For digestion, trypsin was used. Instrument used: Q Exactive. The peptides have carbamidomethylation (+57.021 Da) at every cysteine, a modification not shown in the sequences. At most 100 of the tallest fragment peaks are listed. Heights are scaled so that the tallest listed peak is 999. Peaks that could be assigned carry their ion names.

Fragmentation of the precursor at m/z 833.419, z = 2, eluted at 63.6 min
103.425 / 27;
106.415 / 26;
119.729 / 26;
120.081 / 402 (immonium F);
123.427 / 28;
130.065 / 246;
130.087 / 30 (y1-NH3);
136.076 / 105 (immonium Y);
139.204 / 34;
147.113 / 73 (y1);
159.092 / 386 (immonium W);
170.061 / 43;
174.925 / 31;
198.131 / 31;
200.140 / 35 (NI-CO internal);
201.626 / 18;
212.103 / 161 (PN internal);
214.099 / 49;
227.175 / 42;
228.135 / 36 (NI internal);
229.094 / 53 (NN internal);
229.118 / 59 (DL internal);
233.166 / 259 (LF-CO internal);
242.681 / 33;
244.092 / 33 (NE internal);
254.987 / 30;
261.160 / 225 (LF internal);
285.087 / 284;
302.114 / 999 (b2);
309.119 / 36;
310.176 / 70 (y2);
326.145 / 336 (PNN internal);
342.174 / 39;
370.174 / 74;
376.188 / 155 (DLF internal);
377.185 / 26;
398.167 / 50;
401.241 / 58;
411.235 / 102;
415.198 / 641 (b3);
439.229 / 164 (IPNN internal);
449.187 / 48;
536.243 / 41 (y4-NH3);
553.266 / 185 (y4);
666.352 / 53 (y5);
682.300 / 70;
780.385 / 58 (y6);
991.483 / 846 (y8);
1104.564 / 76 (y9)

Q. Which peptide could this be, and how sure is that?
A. WDLFIPNNINEYK
Match confidence: 0.99

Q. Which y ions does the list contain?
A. y1, y2, y4, y5, y6, y8 and y9.